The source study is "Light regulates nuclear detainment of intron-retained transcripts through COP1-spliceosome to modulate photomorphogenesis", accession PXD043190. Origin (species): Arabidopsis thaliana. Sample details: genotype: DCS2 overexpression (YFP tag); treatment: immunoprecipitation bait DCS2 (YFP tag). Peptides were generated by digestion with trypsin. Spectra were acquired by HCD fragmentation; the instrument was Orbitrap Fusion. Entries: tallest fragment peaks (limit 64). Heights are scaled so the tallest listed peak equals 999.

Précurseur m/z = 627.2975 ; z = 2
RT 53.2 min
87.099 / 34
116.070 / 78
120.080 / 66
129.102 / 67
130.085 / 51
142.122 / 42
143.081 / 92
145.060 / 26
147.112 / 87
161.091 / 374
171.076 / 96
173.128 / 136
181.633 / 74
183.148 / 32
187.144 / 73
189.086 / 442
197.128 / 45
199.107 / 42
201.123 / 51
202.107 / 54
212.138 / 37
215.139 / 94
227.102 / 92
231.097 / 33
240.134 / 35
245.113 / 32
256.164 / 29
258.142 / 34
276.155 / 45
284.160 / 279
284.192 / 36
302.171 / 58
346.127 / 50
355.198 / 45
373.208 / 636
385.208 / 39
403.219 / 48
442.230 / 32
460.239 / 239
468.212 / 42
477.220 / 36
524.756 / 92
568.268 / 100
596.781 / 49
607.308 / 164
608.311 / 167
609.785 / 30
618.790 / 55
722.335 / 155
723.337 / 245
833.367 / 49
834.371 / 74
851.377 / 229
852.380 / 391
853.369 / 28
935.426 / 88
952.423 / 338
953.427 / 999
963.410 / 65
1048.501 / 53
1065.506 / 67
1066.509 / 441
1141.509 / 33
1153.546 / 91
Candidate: TSLTEDFSPEK
Chance of being right: 99%
Formula: C54H84N12O22
Matched intensity: 54%
Backbone bonds with an ion: 9 of 10
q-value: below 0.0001
Observed mass: 1252.580 Da
Residues the ladder does not order: T1-S2
Assigned peaks:
immonium F	120.080
y1-H2O	129.102
y1-NH3	130.085
y1	147.112
a2	161.091
b2-H2O	171.076
int. SL-CO	173.128
int. LT-CO	187.144
b2	189.086
int. LT-H2O	197.128
int. PE-CO	199.107
int. SL	201.123
int. LT	215.139
int. PE	227.102
int. TE	231.097
y2-H2O	258.142
y2	276.155
b3-H2O	284.160
b3	302.171
y3-H2O	355.198
y3	373.208
b4-H2O	385.208
b4	403.219
y4-H2O	442.230
y4	460.239
y5	607.308
precursor-NH3^2	618.790
y6	722.335
y7-H2O	833.367
y7	851.377
y8	952.423
y9	1065.506